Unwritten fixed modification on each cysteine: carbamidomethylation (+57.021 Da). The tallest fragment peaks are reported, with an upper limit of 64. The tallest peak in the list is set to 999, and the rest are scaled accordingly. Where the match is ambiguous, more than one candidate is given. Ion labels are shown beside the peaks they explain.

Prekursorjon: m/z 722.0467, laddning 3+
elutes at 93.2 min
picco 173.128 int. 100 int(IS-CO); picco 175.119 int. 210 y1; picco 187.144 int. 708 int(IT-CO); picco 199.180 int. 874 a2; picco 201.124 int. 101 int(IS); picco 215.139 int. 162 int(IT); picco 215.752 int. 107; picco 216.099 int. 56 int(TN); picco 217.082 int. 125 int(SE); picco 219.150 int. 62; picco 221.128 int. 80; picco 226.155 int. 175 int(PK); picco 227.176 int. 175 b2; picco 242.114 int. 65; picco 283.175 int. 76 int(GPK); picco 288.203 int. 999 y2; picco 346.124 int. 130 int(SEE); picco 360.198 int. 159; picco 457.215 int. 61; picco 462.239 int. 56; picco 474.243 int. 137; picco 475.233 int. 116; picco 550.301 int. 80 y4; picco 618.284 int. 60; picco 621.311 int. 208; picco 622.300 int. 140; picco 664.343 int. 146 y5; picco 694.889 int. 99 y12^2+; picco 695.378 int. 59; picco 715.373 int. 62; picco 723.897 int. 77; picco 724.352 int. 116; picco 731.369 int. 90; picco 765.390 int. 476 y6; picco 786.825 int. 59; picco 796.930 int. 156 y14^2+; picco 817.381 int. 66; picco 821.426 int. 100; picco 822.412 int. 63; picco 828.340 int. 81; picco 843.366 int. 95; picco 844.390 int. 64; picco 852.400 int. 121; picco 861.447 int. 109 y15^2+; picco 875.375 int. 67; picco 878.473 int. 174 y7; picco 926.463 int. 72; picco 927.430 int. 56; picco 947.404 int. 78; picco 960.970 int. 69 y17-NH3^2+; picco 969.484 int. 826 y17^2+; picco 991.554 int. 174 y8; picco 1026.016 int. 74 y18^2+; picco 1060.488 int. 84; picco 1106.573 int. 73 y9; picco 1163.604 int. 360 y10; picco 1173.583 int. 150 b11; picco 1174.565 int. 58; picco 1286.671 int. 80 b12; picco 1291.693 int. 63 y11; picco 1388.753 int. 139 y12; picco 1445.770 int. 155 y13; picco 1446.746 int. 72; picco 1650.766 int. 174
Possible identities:
- LISEEFGPKGDLITNFDIR: near certain, 99%
Molecular formula: C98H154N24O31
Calculated mass: 2163.1212 Da
Precursor error: -1.3 ppm
Source protein: S-ribosylhomocysteine lyase (luxS, Q8DVK8)

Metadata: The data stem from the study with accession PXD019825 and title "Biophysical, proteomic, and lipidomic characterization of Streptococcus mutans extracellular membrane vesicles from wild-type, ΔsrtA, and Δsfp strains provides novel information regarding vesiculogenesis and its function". Sample: Streptococcus mutans serotype C. Conditions of this sample: material: cytoplasmic membrane; medium: Terleckyj defined medium; genotype: srtA deletion. The peptides come from proteins digested with trypsin. These spectra were measured on Q Exactive HF.